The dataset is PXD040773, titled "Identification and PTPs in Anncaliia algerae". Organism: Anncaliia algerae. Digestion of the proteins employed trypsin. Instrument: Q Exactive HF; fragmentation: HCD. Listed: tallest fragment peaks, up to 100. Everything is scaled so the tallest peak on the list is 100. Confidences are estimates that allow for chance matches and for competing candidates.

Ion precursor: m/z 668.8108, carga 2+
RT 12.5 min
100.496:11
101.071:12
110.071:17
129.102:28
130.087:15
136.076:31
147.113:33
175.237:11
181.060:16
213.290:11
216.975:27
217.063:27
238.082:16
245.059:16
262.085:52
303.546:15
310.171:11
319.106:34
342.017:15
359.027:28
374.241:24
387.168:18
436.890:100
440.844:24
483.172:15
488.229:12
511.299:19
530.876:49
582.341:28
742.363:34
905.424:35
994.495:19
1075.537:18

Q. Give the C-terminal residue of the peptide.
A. K, that is, lysine.

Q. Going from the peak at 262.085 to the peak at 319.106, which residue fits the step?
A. The residue mass of glycine (G) is 57.021, which matches the gap of 57.021.

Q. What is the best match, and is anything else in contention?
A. M(+15.99)NGLYC(+57.02)AHNLK - very strong, 99%

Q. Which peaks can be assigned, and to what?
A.
| m/z | ion |
|---|---|
| 110.071 | imm(H) |
| 129.102 | y(1)-H2O |
| 130.087 | y(1)-NH3 |
| 136.076 | imm(Y) |
| 147.113 | y(1) |
| 245.059 | b(2)-NH3 |
| 262.085 | b(2) |
| 319.106 | b(3) |
| 374.241 | y(3) |
| 511.299 | y(4) |
| 582.341 | y(5) |
| 742.363 | y(6) |
| 905.424 | y(7) |
| 1075.537 | y(9) |

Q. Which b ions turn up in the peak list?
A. b2 and b3.

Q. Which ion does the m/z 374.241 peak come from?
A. Ion y(3) is the peak at m/z 374.241: the last 3 residues (NLK), charge 1+.

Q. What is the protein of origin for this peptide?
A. Uncharacterized protein (H312_01000, A0A059F3A5), residues 1 to 11.

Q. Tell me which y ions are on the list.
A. y1, y3, y4, y5, y6, y7 and y9.